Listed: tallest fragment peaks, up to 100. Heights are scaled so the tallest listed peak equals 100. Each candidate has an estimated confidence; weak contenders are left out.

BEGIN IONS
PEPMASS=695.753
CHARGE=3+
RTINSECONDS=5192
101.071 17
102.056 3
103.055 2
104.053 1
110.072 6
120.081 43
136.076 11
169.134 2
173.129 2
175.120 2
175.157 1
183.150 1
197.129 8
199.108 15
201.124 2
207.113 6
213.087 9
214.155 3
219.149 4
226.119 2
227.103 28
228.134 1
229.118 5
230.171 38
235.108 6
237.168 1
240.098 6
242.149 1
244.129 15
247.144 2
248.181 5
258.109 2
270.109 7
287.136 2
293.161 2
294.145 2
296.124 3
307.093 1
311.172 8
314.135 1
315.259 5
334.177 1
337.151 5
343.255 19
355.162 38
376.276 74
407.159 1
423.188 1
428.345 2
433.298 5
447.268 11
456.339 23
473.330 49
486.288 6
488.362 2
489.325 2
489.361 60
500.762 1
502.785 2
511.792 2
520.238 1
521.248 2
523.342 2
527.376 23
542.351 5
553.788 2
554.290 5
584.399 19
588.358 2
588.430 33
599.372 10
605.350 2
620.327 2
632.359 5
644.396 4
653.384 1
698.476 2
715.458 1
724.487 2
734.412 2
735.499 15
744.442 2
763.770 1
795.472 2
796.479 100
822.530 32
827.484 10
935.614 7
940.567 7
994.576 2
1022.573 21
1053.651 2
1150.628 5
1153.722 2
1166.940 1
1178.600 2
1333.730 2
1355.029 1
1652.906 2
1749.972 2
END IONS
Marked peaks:
  376.276 y1
  489.361 y2
  588.430 y3
  735.499 y4
  822.530 y5
  935.614 y6
  343.255 b1
  456.339 b2
  527.376 b3
  584.399 b4
  796.479 b6
  1022.573 b8
  1150.628 b9
  1333.730 b11-17
  315.259 a1
  428.345 a2
  994.576 a8
  173.129 internal LS-28
  199.108 internal PE-28
  201.124 internal LS
  207.113 internal SF-28
  213.087 internal PD
  214.155 internal QL-28
  219.149 internal FV-28
  226.119 internal AGP
  227.103 internal PE
  235.108 internal SF
  240.098 internal EQ-18
  242.149 internal QL
  247.144 internal FV
  258.109 internal EQ
  270.109 internal GPD
  334.177 internal SFV
  337.151 internal PEQ-18
  355.162 internal PEQ
  101.071 Imm-Q
  102.056 Imm-E
  120.081 Imm-F
  230.171 whole tag
Putative IDs:
- (tmt)-LIAGPDPEQLSFVLK(tmt), 0.99
PTMs: a TMT 6/10/11-plex tag on the N-terminus and a TMT 6/10/11-plex tag on K15
Calculated monoisotopic mass: 2084.2287 Da
Explained intensity: 73%
Backbone bonds with an ion: 12 of 14
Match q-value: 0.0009
Precursor neutral mass: 2084.237 Da
Residues whose order the peaks leave open: P5-D6, P7-E8

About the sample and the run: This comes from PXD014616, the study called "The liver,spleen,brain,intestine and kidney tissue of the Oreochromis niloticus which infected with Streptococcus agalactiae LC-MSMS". This sample is of Oreochromis niloticus niloticus origin. Digestion protease: trypsin. Spectra were acquired by HCD fragmentation; the instrument was Q Exactive.